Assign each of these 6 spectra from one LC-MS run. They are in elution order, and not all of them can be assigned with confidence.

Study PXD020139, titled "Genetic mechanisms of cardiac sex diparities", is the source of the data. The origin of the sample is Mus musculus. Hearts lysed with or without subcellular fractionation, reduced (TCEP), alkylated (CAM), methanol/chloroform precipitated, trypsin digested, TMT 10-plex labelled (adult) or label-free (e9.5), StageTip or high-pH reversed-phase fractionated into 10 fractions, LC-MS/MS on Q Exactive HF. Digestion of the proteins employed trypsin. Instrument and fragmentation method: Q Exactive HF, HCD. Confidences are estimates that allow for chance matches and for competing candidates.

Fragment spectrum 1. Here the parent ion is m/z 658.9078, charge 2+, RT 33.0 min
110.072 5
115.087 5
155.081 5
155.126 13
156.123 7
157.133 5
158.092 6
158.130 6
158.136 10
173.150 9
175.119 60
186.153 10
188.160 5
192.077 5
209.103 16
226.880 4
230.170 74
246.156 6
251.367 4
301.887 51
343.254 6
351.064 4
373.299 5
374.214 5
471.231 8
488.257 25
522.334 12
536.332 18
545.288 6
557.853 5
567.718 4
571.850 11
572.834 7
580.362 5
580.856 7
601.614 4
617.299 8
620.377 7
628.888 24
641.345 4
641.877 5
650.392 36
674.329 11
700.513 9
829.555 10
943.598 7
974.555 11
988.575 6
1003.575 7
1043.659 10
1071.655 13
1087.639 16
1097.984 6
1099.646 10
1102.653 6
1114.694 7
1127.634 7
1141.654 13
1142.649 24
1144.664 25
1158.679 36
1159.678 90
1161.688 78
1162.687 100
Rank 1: [TMT6plex]-LK[TMT6plex]ENQAR, very high
Molecular formula: C51[13C]8H103N15[15N]2O16
Protein's organism: Mus musculus
Fragment annotation:
158.092	y1-NH3
175.119	y1
230.170	cleaved tag
246.156	y2
343.254	b1
374.214	y3
471.231	y4-NH3
488.257	y4
536.332	b5 2+
571.850	b6 2+
617.299	y5
650.392	precursor-NH3 2+
700.513	b2
829.555	b3
943.598	b4
974.555	y6
1043.659	a5
1071.655	b5

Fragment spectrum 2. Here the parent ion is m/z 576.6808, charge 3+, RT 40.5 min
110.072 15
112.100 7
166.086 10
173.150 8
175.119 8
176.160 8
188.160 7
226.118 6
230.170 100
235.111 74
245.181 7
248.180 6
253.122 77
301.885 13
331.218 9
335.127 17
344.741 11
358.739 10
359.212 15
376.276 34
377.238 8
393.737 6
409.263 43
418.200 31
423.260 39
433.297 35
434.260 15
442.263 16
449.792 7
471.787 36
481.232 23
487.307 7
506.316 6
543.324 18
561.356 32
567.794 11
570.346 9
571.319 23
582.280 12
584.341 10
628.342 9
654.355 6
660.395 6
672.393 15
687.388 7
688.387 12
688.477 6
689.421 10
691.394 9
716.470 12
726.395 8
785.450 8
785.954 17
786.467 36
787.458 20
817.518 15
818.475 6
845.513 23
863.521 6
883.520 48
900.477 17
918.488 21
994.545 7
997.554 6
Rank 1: [TMT6plex]-EK[TMT6plex]EPPQQGK[TMT6plex], very high
Molecular formula: C68[13C]12H133N16[15N]3O22
Protein's organism: Mus musculus
Fragment annotation:
230.170	cleaved tag
331.218	a1
358.739	b2 2+
359.212	b1
376.276	y1
393.737	y5 2+
423.260	b3 2+
433.297	y2
442.263	y6 2+
471.787	b4 2+
561.356	y3
584.341	b6 2+
672.393	y4-NH3
688.477	a2
716.470	b2
786.467	y5
817.518	a3
845.513	b3
883.520	y6
994.545	y7-H2O

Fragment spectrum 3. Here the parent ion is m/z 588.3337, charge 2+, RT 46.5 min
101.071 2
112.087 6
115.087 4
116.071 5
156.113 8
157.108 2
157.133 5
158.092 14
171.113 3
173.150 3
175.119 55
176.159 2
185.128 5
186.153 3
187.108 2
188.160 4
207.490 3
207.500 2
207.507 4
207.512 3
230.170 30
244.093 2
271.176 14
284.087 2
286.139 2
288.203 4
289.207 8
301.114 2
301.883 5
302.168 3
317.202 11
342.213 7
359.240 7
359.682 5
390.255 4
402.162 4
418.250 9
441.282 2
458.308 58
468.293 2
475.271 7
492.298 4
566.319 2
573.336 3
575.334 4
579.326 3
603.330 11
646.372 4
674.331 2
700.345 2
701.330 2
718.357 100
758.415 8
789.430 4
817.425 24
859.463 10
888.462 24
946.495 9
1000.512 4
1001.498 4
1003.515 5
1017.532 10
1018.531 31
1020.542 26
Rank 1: [TMT6plex]-STGQDVALR, very high
Molecular formula: C46[13C]4H87N14[15N]O17
Protein's organism: Mus musculus
Fragment annotation:
101.071	imm. Q
112.087	imm. R-NH3
157.108	y1-H2O
157.133	internal AL-CO
158.092	y1-NH3
171.113	internal VA
175.119	y1
185.128	internal AL
230.170	cleaved tag
244.093	internal QD
271.176	y2-NH3
286.139	internal DVA
288.203	y2
289.207	a1
301.114	internal GQD
317.202	b1
342.213	y3-NH3
359.240	y3
390.255	a2
402.162	internal TGQD
418.250	b2
441.282	y4-NH3
458.308	y4
475.271	b3
573.336	y5
575.334	a4
579.326	precursor-H2O 2+
603.330	b4
700.345	b5-H2O
701.330	b5-NH3
718.357	b5
758.415	y7
789.430	a6
817.425	b6
859.463	y8
888.462	b7

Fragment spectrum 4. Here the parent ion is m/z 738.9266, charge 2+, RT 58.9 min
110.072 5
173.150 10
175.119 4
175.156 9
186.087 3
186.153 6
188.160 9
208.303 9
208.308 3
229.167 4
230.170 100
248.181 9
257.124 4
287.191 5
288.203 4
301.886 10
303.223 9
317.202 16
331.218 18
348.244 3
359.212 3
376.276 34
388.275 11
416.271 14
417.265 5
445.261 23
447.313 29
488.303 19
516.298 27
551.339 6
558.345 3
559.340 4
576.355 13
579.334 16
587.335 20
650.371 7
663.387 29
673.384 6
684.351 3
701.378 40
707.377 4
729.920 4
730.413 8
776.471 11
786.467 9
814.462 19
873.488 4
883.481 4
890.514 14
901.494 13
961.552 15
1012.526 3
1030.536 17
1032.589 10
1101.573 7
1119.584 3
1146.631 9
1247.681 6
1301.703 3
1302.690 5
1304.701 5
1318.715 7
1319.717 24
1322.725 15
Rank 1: [TMT6plex]-TNAANLSEAK[TMT6plex], very high
Molecular formula: C57[13C]8H111N15[15N]2O21
Protein's organism: Mus musculus
Fragment annotation:
186.087	internal NA
230.170	cleaved tag
257.124	internal NAA
303.223	a1
331.218	b1
376.276	y1
417.265	a2
445.261	b2
447.313	y2
488.303	a3
516.298	b3
558.345	y3-H2O
559.340	a4
576.355	y3
587.335	b4
663.387	y4
673.384	a5
684.351	b5-NH3
701.378	b5
729.920	precursor-H2O 2+
730.413	precursor-NH3 2+
776.471	y5
786.467	a6
814.462	b6
873.488	y6-NH3
883.481	b7-H2O
890.514	y6
901.494	b7
961.552	y7
1012.526	b8-H2O
1030.536	b8
1032.589	y8
1101.573	b9
1146.631	y9

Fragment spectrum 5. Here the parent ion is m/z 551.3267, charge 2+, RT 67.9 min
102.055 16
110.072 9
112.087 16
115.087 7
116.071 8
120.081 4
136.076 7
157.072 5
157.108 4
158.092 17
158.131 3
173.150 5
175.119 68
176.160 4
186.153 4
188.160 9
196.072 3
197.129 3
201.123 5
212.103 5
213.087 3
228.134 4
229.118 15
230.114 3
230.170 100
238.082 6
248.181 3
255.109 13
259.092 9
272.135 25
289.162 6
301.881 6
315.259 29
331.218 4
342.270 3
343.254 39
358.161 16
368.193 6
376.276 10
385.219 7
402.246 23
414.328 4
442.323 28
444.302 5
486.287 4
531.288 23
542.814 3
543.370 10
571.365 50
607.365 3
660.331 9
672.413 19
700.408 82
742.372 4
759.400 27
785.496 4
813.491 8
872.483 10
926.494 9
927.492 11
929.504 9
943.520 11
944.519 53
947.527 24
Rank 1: [TMT6plex]-IVEEINR, low or [TMT6plex]-LVEEINR, low
The sequence fits with Ile and with Leu.
Fragment annotation under the best match:
102.055	imm. E
112.087	imm. R-NH3
157.108	y1-H2O
158.092	y1-NH3
175.119	y1
201.123	internal VE-CO
228.134	internal IN
229.118	internal VE
230.170	cleaved tag
259.092	internal EE
272.135	y2-NH3
289.162	y2
315.259	a1
343.254	b1
358.161	internal VEE
385.219	y3-NH3
402.246	y3
414.328	a2
442.323	b2
531.288	y4
542.814	precursor-NH3 2+
543.370	a3
571.365	b3
660.331	y5
672.413	a4
700.408	b4
742.372	y6-NH3
759.400	y6
785.496	a5
813.491	b5

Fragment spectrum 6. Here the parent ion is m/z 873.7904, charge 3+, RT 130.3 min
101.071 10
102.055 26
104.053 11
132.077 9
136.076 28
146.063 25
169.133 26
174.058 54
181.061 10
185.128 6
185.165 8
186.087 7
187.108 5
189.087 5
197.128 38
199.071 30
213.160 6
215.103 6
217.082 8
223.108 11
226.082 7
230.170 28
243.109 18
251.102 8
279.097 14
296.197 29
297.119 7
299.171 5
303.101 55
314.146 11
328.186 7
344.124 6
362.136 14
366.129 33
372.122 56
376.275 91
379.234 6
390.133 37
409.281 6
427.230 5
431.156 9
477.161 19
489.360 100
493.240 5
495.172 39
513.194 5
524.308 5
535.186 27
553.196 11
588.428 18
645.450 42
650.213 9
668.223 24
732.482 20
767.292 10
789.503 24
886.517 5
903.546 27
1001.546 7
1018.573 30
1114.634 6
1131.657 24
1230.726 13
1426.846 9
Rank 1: [Acetyl]-MESYDVIANQPVVIDNGSGVIK[TMT6plex], very high
Molecular formula: C112[13C]4H188N27[15N]O38S
Protein's organism: Mus musculus
Fragment annotation:
101.071	imm. Q
102.055	imm. E
104.053	imm. M
136.076	imm. Y
146.063	a1
169.133	internal PV-CO
174.058	b1
185.128	internal IA
185.165	internal VI-CO
186.087	internal AN
187.108	internal DV-CO
189.087	internal ES-CO
197.128	internal PV
199.071	internal ES-H2O
213.160	internal VI
215.103	internal DV
217.082	internal ES
223.108	internal SY-CO
230.170	cleaved tag
243.109	internal NQ
251.102	internal SY
279.097	internal YD
296.197	internal PVV
299.171	internal IAN
303.101	b2
314.146	internal ANQ
328.186	internal DVI
362.136	a3
366.129	internal SYD
372.122	b3-H2O
376.275	y1
390.133	b3
409.281	internal PVVI
427.230	internal IANQ
489.360	y2
495.172	internal ESYD
524.308	internal PVVID
535.186	b4-H2O
553.196	b4
588.428	y3
645.450	y4
650.213	b5-H2O
668.223	b5
732.482	y5
767.292	b6
789.503	y6
886.517	y7-NH3
903.546	y7
1001.546	y8-NH3
1018.573	y8
1114.634	y9-NH3
1131.657	y9
1230.726	y10
1426.846	y12